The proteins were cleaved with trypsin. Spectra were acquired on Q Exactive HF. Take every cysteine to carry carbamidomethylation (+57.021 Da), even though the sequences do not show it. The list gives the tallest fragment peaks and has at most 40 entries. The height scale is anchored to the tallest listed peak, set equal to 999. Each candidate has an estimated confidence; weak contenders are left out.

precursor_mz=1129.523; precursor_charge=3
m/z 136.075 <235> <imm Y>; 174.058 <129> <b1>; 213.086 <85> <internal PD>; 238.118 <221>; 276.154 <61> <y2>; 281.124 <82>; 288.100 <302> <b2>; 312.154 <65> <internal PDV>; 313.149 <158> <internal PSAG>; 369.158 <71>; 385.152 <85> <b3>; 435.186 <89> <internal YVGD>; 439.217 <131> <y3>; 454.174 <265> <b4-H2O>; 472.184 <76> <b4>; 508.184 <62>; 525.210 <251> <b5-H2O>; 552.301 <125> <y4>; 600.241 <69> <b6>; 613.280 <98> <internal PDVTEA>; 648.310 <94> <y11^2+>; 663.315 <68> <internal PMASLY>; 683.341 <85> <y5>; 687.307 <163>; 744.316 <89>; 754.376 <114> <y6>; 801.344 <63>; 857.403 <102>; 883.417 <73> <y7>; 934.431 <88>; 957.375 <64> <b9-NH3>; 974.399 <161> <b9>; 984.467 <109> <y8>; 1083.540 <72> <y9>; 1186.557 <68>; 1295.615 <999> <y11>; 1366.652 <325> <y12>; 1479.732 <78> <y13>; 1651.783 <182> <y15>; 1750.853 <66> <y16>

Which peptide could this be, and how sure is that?
(ac)-MNPSAGPNYPMASLYVGDLAPDVTEAMLYEK [99%]

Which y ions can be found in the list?
y2, y3, y4, y5, y6, y7, y8, y9, y11, y12, y13, y15 and y16.

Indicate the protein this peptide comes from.
Polyadenylate-binding protein (LOC116287372, A0A6P8H2S9, Actinia tenebrosa), residues 1 to 31.